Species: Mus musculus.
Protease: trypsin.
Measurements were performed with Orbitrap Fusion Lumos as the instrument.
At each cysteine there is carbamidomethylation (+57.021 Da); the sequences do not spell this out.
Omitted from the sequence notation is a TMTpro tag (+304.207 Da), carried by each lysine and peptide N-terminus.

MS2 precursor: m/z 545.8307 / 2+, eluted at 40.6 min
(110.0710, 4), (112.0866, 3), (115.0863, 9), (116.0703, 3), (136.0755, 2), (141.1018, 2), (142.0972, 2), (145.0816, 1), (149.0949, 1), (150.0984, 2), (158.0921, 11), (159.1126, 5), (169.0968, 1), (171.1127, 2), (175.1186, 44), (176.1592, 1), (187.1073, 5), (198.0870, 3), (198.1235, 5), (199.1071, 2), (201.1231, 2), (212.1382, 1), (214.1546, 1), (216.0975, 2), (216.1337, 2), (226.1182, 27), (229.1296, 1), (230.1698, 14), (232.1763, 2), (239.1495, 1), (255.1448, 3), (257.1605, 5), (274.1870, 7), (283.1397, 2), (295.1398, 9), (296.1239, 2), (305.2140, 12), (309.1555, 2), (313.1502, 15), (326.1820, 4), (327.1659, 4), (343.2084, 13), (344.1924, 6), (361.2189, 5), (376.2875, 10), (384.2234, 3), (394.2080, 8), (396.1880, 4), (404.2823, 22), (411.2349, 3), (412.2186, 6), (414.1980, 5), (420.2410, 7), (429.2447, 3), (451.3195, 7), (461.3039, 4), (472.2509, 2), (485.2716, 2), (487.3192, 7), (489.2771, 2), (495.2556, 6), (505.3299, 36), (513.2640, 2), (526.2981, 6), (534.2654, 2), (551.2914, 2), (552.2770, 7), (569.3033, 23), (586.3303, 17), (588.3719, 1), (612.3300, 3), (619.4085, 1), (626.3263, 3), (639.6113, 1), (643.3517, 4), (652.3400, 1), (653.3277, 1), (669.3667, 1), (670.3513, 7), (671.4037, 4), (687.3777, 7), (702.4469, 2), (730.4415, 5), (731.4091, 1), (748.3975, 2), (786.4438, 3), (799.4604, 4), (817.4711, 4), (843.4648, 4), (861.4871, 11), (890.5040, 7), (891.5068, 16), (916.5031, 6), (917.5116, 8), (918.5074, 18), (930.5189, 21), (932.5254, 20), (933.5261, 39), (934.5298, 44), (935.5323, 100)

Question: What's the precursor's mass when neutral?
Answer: M = (m/z − 1.00728) × 2 = 1089.647 Da.

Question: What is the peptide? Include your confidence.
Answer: VTPQSVR
Probability correct: 0.99
Other possibilities: -

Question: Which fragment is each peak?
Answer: 175.1186 (y1+); 274.1870 (y2+); 361.2189 (y3+); 489.2771 (y4+); 586.3303 (y5+); 687.3777 (y6+); 344.1924 (y6++); 404.2823 (b1+); 505.3299 (b2+); 730.4415 (b4+); 817.4711 (b5+); 158.0921 (y1-NH3+); 257.1605 (y2-NH3+); 343.2084 (y3-H2O+); 472.2509 (y4-NH3+); 569.3033 (y5-NH3+); 669.3667 (y6-H2O+); 670.3513 (y6-NH3+); 487.3192 (b2-H2O+); 799.4604 (b5-H2O+); 376.2875 (a1+); 702.4469 (a4+); 295.1398 (internal-PQS-H2O); 309.1555 (internal-TPQ-H2O); 313.1502 (internal-PQS); 327.1659 (internal-TPQ); 412.2186 (internal-PQSV); 414.1980 (internal-TPQS); 112.0866 (R-NH3 immonium); 305.2140 (tag ion)